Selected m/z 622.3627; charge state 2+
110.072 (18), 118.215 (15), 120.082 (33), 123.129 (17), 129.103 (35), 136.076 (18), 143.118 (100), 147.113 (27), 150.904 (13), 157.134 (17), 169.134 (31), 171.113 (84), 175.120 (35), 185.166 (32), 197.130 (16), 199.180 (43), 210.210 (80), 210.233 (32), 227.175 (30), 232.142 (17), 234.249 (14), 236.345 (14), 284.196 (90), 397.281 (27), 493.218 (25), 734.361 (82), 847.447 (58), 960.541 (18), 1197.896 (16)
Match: AVLLILQC[Carbamidomethyl]TGR, 99%
Molecular formula: C54H98N16O15S | Monoisotopic mass: 1242.7118 Da | Explained intensity: 59% | Precursor neutral mass: 1242.711 Da
Ions assigned: 143.12 -> a2; 171.11 -> b2; 175.12 -> y1; 199.18 -> internal LL-CO; 227.18 -> internal LL; 232.14 -> y2; 284.20 -> b3; 397.28 -> b4; 493.22 -> y4; 734.36 -> y6; 847.45 -> y7; 960.54 -> y8

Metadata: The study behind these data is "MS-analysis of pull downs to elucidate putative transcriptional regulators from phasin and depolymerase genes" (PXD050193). Sample organism: Cupriavidus necator H16. Biotinylated promoter DNA on streptavidin magnetic beads pulled down proteins from French-press lysates. Eluates were separated by SDS-PAGE, then in-gel reduced, alkylated and trypsin-digested, and desalted on C18 StageTips. Analysis used a 50 cm C18 nanoLC column on a Q Exactive HF, DDA top10 HCD. The sample: strain: Re2058/pCB113 (derived from H16); material: promoter pull-down eluate from crude protein extract; medium: mineral salts medium with canola oil and urea; treatment: promoter DNA pull-down. Enzyme used for proteolysis: trypsin. Acquisition instrument: Q Exactive HF. Multiply charged fragments may be listed at their singly charged m/z, since the data were charge-deconvoluted.